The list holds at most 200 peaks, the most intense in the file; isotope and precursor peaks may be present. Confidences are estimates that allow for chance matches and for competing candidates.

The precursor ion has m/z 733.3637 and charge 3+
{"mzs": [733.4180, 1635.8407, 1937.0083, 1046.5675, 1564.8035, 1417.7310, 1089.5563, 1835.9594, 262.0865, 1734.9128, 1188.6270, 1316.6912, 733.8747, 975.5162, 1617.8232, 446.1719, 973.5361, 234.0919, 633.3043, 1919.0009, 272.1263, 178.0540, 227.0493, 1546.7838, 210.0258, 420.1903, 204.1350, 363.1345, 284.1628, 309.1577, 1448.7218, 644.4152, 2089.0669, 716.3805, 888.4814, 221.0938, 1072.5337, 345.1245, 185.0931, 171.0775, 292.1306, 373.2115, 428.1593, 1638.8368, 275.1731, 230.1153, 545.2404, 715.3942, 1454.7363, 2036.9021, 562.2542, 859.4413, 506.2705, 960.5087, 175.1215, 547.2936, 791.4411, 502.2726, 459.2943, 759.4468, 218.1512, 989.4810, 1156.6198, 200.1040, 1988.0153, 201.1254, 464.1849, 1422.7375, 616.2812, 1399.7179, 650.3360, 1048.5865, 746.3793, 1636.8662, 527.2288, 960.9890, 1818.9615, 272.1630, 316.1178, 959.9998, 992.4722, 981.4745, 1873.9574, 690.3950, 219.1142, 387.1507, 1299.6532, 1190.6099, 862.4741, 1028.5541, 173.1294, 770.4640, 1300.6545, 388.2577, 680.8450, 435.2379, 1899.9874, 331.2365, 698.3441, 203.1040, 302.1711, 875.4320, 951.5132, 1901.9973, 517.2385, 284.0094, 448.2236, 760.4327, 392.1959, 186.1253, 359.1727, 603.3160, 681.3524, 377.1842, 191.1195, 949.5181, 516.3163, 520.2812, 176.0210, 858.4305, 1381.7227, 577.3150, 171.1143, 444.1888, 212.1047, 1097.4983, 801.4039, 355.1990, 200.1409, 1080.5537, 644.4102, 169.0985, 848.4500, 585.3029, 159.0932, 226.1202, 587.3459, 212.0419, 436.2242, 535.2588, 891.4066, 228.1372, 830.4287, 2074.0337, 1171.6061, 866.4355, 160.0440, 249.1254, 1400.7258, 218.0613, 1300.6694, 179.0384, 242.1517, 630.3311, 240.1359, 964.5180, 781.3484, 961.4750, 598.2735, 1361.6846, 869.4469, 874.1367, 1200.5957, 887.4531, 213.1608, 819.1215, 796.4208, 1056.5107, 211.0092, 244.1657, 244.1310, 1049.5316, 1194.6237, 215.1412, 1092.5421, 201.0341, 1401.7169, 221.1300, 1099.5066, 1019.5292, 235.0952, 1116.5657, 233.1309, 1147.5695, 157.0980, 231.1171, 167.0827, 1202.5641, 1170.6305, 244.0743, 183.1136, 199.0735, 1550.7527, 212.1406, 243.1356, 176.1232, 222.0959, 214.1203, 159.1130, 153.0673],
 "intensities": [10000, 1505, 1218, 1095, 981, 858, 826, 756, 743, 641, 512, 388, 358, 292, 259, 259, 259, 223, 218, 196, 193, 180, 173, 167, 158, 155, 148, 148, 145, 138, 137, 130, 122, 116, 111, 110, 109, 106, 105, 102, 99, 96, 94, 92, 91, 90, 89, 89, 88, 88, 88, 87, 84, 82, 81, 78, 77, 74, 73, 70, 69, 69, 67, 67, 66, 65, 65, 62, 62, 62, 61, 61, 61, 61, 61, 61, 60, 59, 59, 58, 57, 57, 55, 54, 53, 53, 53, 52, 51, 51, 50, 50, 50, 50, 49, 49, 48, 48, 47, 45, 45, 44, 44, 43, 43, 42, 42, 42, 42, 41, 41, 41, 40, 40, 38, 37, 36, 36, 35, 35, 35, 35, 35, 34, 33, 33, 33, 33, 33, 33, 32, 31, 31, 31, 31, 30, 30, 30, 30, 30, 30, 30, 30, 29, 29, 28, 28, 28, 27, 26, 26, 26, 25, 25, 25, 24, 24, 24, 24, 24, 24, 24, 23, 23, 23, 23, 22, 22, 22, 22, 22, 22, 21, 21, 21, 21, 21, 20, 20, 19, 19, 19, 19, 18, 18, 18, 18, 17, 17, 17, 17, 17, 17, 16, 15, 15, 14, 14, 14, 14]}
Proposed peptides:
  TC[Carbamidomethyl]TTVAFTQVNSEDK[Carbamidomethyl]GALAK | possible
  TC[Carbamidomethyl]TTVAFTQVNSEDKGALAK[Carbamidomethyl] | unlikely
Assigned peaks for the first candidate:
171.1143: int VA
185.0931: int TT-H2O
186.1253: int VN-CO
191.1195: int AF-CO
200.1409: y(2)-H2O
201.1254: y(2)-NH3
203.1040: int TT
212.1047: int TQ-H2O
214.1203: int VN
218.1512: y(2)
219.1142: int AF
221.1300: int FT-CO
228.1372: int QV
230.1153: int TQ
231.1171: int TQ 13C
234.0919: a(2)
235.0952: a(2) 13C
242.1517: int GAL
244.0743: b(2)-H2O
249.1254: int FT
262.0865: b(2)
272.1630: int TVA
284.1628: int TTV-H2O
302.1711: int TTV
331.2365: y(3)
345.1245: b(3)-H2O
359.1727: int FTQ-H2O
363.1345: b(3)
373.2115: int TTVA
377.1842: int FTQ
446.1719: b(4)-H2O
448.2236: int AFTQ
459.2943: y(5)
464.1849: b(4)
545.2404: b(5)-H2O
616.2812: b(6)-H2O
644.4152: y(6)
650.3360: y(12)-NH3++
759.4468: y(7)
859.4413: y(16)-NH3++
888.4814: y(8)
959.9998: y(18)-H2O++
960.5087: y(18)-H2O++ 13C
975.5162: y(9)
1072.5337: y(10)-NH3
1089.5563: y(10)
1171.6061: y(11)-NH3
1188.6270: y(11)
1299.6532: y(12)-NH3
1300.6545: y(12)-NH3 13C
1316.6912: y(12)
1399.7179: y(13)-H2O
1400.7258: y(13)-H2O 13C
1417.7310: y(13)
1546.7838: y(14)-H2O
1564.8035: y(14)
1617.8232: y(15)-H2O
1635.8407: y(15)
1734.9128: y(16)
1835.9594: y(17)
1919.0009: y(18)-H2O
1937.0083: y(18)

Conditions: organism=Homo sapiens. The protein sample was treated with trypsin for digestion. The spectra were recorded on Orbitrap Exploris 480. Charge deconvolution was applied to those fragments whose charge was readable.